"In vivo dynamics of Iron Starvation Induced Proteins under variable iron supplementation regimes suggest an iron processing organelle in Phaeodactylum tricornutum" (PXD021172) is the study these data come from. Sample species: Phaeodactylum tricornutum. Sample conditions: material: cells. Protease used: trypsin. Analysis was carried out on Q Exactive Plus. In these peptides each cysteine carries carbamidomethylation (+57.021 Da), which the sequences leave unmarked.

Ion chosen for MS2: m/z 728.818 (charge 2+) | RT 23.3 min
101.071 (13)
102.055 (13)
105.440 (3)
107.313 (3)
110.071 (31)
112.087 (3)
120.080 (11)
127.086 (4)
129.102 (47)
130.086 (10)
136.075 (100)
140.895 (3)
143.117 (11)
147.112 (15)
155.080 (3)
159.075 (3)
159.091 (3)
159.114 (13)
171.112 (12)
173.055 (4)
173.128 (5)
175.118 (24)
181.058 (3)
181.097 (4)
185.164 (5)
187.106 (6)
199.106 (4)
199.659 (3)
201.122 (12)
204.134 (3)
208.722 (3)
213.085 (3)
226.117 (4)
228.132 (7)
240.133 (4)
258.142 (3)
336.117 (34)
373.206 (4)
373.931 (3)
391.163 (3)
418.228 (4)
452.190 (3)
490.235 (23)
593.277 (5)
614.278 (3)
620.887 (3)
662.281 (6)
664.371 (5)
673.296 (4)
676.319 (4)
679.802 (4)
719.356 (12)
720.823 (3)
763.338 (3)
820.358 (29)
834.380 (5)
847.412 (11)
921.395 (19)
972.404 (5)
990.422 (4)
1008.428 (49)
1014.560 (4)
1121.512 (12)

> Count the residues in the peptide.
The peptide is 15 residues long.

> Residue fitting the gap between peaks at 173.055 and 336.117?
The residue mass of tyrosine (Y) is 163.063, which matches the gap of 163.062.

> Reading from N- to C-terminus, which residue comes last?
Arginine (R)

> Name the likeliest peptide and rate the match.
DGYISTGTGDGNGSR (confidence 99%)

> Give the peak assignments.
112.087 (immonium R-NH3), 136.075 (immonium Y), 159.075 (int(TG)), 173.055 (b(2)), 173.128 (int(IS-CO)), 175.118 (y(1)), 201.122 (int(IS)), 336.117 (b(3)), 490.235 (y(5)), 662.281 (y(7)), 820.358 (y(9)), 921.395 (y(10)), 990.422 (y(11)-H2O), 1008.428 (y(11)), 1121.512 (y(12))

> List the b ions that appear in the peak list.
b2 and b3.

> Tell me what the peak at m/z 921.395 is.
The peak at m/z 921.395 comes from y(10), that is, the last 10 residues (TGTGDGNGSR), charge 1+.

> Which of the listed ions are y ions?
y1, y5, y7, y9, y10, y11 and y12.

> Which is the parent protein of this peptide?
Inositol hexakisphosphate and diphosphoinositol-pentakisphosphate kinase (PHATR_46684, B5Y3G0), residues 252 to 266.